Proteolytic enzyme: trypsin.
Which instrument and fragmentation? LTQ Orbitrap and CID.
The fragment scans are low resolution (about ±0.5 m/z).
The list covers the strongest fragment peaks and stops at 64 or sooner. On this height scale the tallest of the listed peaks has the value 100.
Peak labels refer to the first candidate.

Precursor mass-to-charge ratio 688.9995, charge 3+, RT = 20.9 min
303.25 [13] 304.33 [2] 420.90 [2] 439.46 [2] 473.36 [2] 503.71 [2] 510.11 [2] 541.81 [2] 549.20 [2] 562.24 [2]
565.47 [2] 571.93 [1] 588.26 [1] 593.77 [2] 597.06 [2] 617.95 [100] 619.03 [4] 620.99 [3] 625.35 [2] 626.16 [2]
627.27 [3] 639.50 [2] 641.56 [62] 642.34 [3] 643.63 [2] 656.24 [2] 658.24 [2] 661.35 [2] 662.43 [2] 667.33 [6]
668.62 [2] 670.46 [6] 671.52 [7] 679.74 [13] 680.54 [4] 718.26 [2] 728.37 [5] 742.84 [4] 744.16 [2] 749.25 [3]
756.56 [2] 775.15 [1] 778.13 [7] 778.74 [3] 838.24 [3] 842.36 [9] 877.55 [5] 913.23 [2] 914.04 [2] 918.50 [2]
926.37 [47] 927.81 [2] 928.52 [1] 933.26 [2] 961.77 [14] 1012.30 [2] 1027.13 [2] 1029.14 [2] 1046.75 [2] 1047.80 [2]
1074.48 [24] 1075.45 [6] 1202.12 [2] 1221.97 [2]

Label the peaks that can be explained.
617.95	y17^3
641.56	y18^3
926.37	y17^2
961.77	y18^2
842.36	y15^2
667.33	b14^2
728.37	b8
742.84	y13^2
918.50	y8
658.24	b14-H2O^2

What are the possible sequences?
AAAPAQAFSSNMGEAETRQK (confident, 99%)